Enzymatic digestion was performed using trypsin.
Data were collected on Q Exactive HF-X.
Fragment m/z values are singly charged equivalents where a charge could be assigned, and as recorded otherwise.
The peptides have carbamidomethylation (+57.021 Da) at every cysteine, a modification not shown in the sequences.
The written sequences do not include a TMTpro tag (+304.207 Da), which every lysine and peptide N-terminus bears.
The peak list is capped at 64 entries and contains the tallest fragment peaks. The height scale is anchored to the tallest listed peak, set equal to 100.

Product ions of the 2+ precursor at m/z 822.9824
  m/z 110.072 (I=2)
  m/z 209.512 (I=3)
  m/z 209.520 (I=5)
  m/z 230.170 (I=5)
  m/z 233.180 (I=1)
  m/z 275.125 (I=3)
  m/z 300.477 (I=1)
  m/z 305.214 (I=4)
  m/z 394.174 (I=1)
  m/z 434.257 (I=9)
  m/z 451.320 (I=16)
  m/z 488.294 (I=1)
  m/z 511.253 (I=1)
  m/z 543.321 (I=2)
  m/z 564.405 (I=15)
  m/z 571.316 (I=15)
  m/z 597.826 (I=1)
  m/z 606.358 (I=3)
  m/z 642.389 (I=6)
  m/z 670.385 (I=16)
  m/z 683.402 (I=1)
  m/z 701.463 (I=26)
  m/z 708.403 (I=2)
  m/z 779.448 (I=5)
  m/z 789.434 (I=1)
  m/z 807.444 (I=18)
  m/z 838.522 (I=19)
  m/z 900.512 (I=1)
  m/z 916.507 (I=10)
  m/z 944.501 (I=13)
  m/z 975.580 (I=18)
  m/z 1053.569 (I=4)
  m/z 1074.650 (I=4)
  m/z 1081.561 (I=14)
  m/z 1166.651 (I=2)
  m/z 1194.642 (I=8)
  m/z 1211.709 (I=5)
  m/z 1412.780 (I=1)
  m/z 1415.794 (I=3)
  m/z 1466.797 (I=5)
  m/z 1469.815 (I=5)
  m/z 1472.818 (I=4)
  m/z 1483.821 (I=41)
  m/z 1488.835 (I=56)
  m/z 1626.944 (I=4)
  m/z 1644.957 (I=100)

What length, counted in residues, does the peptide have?
8 amino acid residues.

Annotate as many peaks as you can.
451.320 (y1+); 564.405 (y2+); 701.463 (y3+); 838.522 (y4+); 975.580 (y5+); 488.294 (y5++); 1074.650 (y6+); 1211.709 (y7+); 606.358 (y7++); 434.257 (b1+); 571.316 (b2+); 670.385 (b3+); 807.444 (b4+); 944.501 (b5+); 1081.561 (b6+); 1194.642 (b7+); 597.826 (b7++); 789.434 (b4-H2O+); 543.321 (a2+); 642.389 (a3+); 779.448 (a4+); 916.507 (a5+); 1053.569 (a6+); 1166.651 (a7+); 1644.957 (p+); 275.125 (HH internal); 511.253 (HVHH internal); 110.072 (imm H); 305.214 (intact tag)

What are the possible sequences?
* EHVHHHLK 0.99